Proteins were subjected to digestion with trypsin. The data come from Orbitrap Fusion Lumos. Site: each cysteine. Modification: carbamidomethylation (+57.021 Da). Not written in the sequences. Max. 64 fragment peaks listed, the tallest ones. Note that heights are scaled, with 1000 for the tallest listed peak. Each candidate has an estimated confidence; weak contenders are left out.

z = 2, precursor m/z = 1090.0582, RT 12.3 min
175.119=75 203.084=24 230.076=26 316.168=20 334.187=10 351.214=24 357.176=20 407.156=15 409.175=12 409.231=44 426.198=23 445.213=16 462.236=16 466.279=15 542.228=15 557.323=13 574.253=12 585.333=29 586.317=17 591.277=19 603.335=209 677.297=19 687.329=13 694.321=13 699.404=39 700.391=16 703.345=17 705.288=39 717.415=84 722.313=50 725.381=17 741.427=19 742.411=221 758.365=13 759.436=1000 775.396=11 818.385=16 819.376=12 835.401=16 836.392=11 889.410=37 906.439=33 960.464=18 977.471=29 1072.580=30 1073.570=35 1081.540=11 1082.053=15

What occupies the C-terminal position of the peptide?
Residue: arginine (R).

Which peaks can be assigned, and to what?
175.119 is y1; 203.084 is b2; 316.168 is b3; 351.214 is int(PPR); 357.176 is int(LEN); 407.156 is int(ENY); 409.231 is y3; 445.213 is b4; 462.236 is int(NYLA); 542.228 is b5-NH3; 694.321 is a6; 705.288 is b6-NH3; 722.313 is b6; 742.411 is y6-NH3; 759.436 is y6; 835.401 is b7; 889.410 is b8-NH3; 906.439 is b8; 977.471 is b9; 1081.540 is p-NH3^2

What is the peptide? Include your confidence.
MALENYLAALQSDPPRPHR 0.99

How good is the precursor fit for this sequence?
The calculated m/z comes out at 1090.0575, for an error of +0.7 ppm.